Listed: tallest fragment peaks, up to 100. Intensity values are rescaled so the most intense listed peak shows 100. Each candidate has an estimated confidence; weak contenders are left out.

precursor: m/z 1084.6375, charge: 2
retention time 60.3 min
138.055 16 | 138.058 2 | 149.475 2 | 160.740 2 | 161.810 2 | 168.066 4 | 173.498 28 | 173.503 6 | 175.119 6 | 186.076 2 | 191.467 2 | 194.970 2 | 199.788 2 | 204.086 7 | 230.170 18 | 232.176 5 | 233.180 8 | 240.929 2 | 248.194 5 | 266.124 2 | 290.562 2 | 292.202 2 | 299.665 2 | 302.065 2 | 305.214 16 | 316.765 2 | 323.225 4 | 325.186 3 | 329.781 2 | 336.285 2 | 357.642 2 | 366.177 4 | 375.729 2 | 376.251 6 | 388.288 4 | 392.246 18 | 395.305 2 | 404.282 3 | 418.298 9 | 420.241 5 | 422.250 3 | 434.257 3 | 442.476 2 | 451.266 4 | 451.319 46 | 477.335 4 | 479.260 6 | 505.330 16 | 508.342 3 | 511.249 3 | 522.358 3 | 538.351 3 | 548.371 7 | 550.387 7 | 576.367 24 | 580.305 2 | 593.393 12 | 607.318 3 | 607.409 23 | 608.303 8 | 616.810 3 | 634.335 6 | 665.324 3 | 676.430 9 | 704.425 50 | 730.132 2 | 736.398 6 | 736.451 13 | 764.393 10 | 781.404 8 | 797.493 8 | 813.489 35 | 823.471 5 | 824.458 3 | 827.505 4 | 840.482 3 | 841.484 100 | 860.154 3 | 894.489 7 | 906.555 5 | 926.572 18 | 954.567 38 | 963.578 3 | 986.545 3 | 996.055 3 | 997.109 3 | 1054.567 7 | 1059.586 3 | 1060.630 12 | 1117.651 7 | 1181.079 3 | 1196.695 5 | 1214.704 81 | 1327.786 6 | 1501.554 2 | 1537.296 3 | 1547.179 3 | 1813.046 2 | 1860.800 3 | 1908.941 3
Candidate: [+304.2071]-SLAQHIPGPGGIEGVK[+304.2071], 0.99
PTMs: a TMTpro tag on the N-terminus and a TMTpro tag on K16; Calculated monoisotopic mass: 2167.2610 Da; Share of listed intensity explained: 64%; Cleavages seen: 14 of 15; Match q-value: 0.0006; From protein: Syntaxin-binding protein 5 (Stxbp5, Q9WU70); Residues: 1077-1092; Species: Rattus norvegicus; Neutral mass: 2167.260 Da; Order taken from the database: G11-I12
Fragment matches:
internal QH 266.124
whole tag 305.214
internal PGGI 325.186
internal PGPGG 366.177
b1 392.246
y1 451.319
a2 477.335
internal PGPGGI 479.260
b2 505.330
internal PGGIEG 511.249
a3 548.371
y2 550.387
b3 576.367
y3 607.409
a4 676.430
b4 704.425
y4 736.451
a5 813.489
b5-H2O 823.471
b5-NH3 824.458
b5 841.484
y6 906.555
a6 926.572
b6 954.567
y7 963.578
y8 1060.630
y9 1117.651
y10-H2O 1196.695
y10 1214.704
y11 1327.786

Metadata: Source organism: Rattus norvegicus. Recorded for this sample: material: whole brain. The protein sample was treated with trypsin for digestion. Run on Orbitrap Fusion, fragmented with HCD.